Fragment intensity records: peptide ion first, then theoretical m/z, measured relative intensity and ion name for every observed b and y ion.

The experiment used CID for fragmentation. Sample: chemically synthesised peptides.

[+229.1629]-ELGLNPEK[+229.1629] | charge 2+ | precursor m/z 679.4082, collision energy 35
358.711 = 2 "y_4^2"
359.213 = 38 "b_1"
376.276 = 38 "y_1"
472.297 = 25 "b_2"
505.318 = 4 "y_2"
529.318 = 26 "b_3"
602.371 = 100 "y_3"
642.402 = 39 "b_4"
716.414 = 39 "y_4"
756.445 = 81 "b_5"
829.498 = 12 "y_5"
853.498 = 2 "b_6"
886.520 = 42 "y_6"
982.541 = 24 "b_7"
999.604 = 38 "y_7"

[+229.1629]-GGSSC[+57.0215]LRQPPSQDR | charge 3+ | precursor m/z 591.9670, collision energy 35
175.119 = 10 "y_1"
253.122 = 2 "y_4^2"
287.192 = 1 "b_1"
290.146 = 1 "y_2"
301.648 = 2 "y_5^2"
344.213 = 1 "b_2"
350.175 = 6 "y_6^2"
418.204 = 1 "y_3"
431.245 = 3 "b_3"
474.250 = 60 "b_7^2"
492.254 = 1 "y_8^2"
505.237 = 3 "y_4"
518.277 = 5 "b_4"
538.279 = 35 "b_8^2"
548.797 = 4 "y_9^2"
602.289 = 11 "y_5"
628.812 = 1 "y_10^2"
635.332 = 3 "b_10^2"
672.328 = 1 "y_11^2"
678.308 = 25 "b_5"
699.342 = 46 "y_6"
715.844 = 2 "y_12^2"
742.878 = 20 "b_12^2"
744.355 = 5 "y_13^2"
791.392 = 16 "b_6"
800.391 = 100 "b_13^2"
827.401 = 9 "y_7"
947.493 = 2 "b_7"
1075.552 = 2 "b_8"

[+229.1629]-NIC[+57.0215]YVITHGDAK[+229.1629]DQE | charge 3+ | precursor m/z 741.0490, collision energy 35
344.213 = 4 "b_1"
391.146 = 8 "y_3"
457.297 = 6 "b_2"
615.829 = 53 "b_8^2"
617.328 = 25 "b_3"
644.339 = 19 "b_9^2"
671.844 = 9 "y_10^2"
701.853 = 40 "b_10^2"
721.378 = 26 "y_11^2"
748.404 = 11 "y_4"
780.391 = 42 "b_4"
819.441 = 34 "y_5"
879.460 = 58 "b_5"
882.925 = 6 "y_13^2"
916.000 = 4 "b_12^2"
934.468 = 23 "y_6"
939.467 = 6 "y_14^2"
973.514 = 21 "b_13^2"
991.489 = 100 "y_7"
992.544 = 77 "b_6"
1093.591 = 40 "b_7"
1128.548 = 25 "y_8"
1229.596 = 19 "y_9"
1230.650 = 9 "b_8"
1342.680 = 4 "y_10"

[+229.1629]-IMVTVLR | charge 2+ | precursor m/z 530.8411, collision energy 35
175.119 = 36 "y_1"
288.203 = 4 "y_2"
343.254 = 41 "b_1"
387.271 = 5 "y_3"
474.295 = 33 "b_2"
488.319 = 14 "y_4"
573.363 = 30 "b_3"
587.388 = 23 "y_5"
674.411 = 64 "b_4"
718.428 = 100 "y_6"
773.479 = 99 "b_5"
886.563 = 61 "b_6"

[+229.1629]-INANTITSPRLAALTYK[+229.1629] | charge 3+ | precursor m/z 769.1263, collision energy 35
343.254 = 13 "b_1"
376.276 = 16 "y_1"
377.239 = 2 "y_4^2"
457.297 = 9 "b_2"
528.334 = 7 "b_3"
539.339 = 17 "y_2"
631.395 = 21 "y_9^2"
640.387 = 29 "y_3"
642.377 = 11 "b_4"
649.375 = 22 "b_10^2"
674.911 = 7 "y_10^2"
705.917 = 6 "b_11^2"
725.435 = 12 "y_11^2"
741.435 = 10 "b_12^2"
743.425 = 12 "b_5"
753.471 = 17 "y_4"
776.954 = 3 "b_13^2"
781.977 = 7 "y_12^2"
824.508 = 13 "y_5"
832.501 = 11 "y_13^2"
833.496 = 10 "b_14^2"
856.509 = 13 "b_6"
884.020 = 7 "b_15^2"
889.522 = 17 "y_14^2"
895.545 = 16 "y_6"
925.041 = 14 "y_15^2"
957.557 = 15 "b_7"
965.552 = 15 "b_16^2"
982.062 = 100 "y_16^2"
1008.629 = 14 "y_7"
1044.589 = 16 "b_8"
1261.783 = 2 "y_9"
1348.815 = 1 "y_10"
1449.863 = 2 "y_11"